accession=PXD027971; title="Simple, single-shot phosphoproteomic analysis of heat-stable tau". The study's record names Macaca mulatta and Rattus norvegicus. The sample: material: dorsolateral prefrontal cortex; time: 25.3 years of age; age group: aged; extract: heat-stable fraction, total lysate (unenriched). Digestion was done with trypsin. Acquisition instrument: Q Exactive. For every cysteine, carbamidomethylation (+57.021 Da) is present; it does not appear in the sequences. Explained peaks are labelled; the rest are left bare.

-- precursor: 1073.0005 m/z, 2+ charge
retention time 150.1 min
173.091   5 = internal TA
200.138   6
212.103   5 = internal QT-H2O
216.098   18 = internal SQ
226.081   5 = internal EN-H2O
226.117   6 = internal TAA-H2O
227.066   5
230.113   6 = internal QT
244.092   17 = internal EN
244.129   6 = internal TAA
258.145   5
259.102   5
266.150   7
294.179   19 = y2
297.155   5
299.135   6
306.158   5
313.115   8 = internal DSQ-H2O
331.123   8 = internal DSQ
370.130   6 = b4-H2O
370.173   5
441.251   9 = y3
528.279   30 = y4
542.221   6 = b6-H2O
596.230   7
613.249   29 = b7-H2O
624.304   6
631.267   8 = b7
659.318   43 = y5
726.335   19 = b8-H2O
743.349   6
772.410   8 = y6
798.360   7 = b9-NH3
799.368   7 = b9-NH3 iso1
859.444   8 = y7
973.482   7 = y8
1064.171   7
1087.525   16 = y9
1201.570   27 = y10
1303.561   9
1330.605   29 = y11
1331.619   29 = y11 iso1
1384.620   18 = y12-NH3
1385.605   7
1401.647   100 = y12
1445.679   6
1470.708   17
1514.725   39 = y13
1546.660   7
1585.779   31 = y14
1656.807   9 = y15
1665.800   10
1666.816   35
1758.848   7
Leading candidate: GDSQTAAIAENNNSIMSFFK (confidence 0.99)
Modified residues: none
Molecular formula: C91H141N25O33S
Monoisotopic mass: 2143.9844 Da
Matched intensity: 77%
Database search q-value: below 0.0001
Observed mass: 2143.986 Da